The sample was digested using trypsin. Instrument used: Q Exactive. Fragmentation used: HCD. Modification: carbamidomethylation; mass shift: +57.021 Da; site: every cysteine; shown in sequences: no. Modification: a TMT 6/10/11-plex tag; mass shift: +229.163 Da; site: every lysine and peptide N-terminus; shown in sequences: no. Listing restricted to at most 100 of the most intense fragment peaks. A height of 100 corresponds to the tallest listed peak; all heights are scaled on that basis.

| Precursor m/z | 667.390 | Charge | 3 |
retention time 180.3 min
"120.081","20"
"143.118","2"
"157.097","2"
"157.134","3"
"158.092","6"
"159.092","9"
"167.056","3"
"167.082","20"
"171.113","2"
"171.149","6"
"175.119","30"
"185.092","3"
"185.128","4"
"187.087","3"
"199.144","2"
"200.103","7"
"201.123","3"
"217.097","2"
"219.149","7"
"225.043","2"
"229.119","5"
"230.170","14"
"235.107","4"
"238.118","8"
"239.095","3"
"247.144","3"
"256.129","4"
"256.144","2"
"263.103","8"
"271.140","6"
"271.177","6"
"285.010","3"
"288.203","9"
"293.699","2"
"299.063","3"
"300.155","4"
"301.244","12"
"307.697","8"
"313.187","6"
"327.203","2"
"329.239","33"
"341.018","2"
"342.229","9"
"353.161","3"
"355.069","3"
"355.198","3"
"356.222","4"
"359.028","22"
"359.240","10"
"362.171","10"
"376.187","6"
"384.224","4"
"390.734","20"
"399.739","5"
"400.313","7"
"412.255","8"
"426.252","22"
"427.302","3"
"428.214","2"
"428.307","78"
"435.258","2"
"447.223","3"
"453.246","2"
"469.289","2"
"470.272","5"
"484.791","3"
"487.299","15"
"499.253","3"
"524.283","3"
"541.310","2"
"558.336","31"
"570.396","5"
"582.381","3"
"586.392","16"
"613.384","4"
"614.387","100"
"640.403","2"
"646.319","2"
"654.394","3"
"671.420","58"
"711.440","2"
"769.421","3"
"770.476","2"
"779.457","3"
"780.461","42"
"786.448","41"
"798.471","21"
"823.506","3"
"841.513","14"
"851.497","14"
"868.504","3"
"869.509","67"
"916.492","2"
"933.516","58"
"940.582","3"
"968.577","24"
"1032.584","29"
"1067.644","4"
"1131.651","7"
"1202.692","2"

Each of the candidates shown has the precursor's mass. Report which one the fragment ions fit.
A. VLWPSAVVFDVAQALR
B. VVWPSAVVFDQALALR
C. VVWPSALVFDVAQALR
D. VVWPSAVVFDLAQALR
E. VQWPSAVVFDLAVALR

Answer: D

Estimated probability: 99%
Interpreted peaks: 175.12 (y1), 288.20 (y2), 359.24 (y3), 487.30 (y4), 558.34 (y5), 671.42 (y6), 786.45 (y7), 933.52 (y8), 1032.58 (y9), 1131.65 (y10), 1202.69 (y11), 329.24 (b1), 428.31 (b2), 614.39 (b3), 711.44 (b4), 798.47 (b5), 869.51 (b6), 968.58 (b7), 1067.64 (b8), 158.09 (y1-NH3), 271.18 (y2-NH3), 469.29 (y4-H2O), 470.27 (y4-NH3), 541.31 (y5-NH3), 654.39 (y6-NH3), 769.42 (y7-NH3), 916.49 (y8-NH3), 780.46 (b5-H2O), 851.50 (b6-H2O), 301.24 (a1), 400.31 (a2), 586.39 (a3), 770.48 (a5), 841.51 (a6), 940.58 (a7), 143.12 (int AV-CO), 157.10 (int PS-CO), 157.13 (int LA-CO), 167.08 (int PS-H2O), 171.11 (int AV), 171.15 (int VV-CO), 185.09 (int PS), 185.13 (int LA), 199.14 (int VV), 200.10 (int AQ), 201.12 (int DL-CO), 219.15 (int VF-CO), 229.12 (int DL), 235.11 (int FD-CO), 238.12 (int PSA-H2O), 247.14 (int VF), 256.13 (int PSA), 263.10 (int FD), 271.14 (int AQA), 300.16 (int DLA), 313.19 (int LAQ), 355.20 (int PSAV), 362.17 (int VFD), 376.19 (int FDL), 384.22 (int LAQA), 428.21 (int DLAQ), 447.22 (int FDLA), 120.08 (Imm-F), 159.09 (Imm-W), 230.17 (intact tag)